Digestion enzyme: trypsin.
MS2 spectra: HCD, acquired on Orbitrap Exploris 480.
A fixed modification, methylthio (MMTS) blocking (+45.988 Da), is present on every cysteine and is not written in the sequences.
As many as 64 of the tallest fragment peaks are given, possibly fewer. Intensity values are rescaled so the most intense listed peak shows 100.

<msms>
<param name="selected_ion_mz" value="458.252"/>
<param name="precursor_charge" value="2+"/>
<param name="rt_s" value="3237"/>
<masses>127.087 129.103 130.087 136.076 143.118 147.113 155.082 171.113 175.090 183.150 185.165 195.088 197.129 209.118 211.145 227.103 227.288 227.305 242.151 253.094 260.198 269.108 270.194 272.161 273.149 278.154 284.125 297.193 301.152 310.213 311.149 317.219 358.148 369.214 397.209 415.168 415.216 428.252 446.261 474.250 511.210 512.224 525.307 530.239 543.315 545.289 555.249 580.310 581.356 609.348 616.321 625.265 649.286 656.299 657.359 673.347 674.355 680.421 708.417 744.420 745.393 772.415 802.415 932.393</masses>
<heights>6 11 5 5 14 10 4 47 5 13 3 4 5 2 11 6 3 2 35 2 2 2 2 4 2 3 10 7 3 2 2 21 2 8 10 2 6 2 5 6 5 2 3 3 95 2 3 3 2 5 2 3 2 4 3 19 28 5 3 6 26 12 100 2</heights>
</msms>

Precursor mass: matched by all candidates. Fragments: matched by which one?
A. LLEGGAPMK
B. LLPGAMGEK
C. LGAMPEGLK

Candidate C: LGAMPEGLK. Matched b and y ions stand at 3 for A, 2 for B and 11 for C.

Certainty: almost certain, 99%
Peaks accounted for:
y8	802.42
y5	543.32
b2	171.11
b3	242.15
y6	674.36
y7	745.39
y3	317.22
a2	143.12
y1-H2O	129.10
PEG internal	284.13
y1	147.11
PEGL internal	397.21
PE internal	227.10
y1-NH3	130.09
y4	446.26
y5(2+)	272.16
y5-H2O	525.31
y2	260.20
MPEG internal	415.17
y4-H2O	428.25